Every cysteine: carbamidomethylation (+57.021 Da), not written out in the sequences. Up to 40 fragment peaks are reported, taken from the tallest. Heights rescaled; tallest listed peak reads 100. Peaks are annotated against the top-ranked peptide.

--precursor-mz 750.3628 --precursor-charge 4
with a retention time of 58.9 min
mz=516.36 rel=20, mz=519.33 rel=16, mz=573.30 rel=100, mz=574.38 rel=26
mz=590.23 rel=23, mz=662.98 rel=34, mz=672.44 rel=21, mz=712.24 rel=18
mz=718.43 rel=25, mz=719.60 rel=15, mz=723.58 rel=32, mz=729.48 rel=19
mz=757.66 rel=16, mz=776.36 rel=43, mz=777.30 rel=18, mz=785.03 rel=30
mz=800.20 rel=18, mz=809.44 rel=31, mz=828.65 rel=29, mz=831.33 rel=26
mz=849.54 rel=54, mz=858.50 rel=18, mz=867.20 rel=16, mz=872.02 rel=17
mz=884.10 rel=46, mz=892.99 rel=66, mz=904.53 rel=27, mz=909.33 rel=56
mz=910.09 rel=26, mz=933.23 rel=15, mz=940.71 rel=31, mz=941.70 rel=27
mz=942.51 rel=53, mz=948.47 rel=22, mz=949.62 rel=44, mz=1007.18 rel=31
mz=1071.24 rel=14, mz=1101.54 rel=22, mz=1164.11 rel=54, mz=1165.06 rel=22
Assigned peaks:
y4	516.36
y5 +G	573.30
y6 +V	672.44
y7 +G	729.48
y8 +E	858.50
y10 +DQ	1101.54
y19^3+	723.58
b6	718.43
b7 +I	831.33
b11^2+	662.98
b13^2+ +PF	785.03
b14^2+ +E	849.54
b15^2+ +S	892.99
b16^2+ +I	949.62
b17^2+ +D	1007.18
b18^2+ +Q	1071.24
b20^2+ +EG	1164.11
b21^3+ +V	809.44
b24^3+ +GEL	909.33
b25^3+ +V	942.51
b15-H2O^2+	884.10
y5 isotope	574.38
Candidate: HYCSLGIYSKDPFESIDQEGVGELVR 0.99
Formula: C132H200N34O44S | Calculated monoisotopic mass: 2997.4178 Da | Precursor error: +1.4 ppm

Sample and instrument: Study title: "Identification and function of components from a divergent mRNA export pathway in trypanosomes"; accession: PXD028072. Taxonomy: Trypanosoma cruzi Dm28c. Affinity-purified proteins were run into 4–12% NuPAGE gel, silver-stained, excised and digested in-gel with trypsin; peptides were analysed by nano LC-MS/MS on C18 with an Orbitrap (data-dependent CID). Sample details: strain: Dm28c; treatment: pull-down bait TcSub2. The sample was digested using trypsin. Analysis was carried out on LTQ Orbitrap XL ETD. MS2 resolution: low (0.5 m/z tolerance).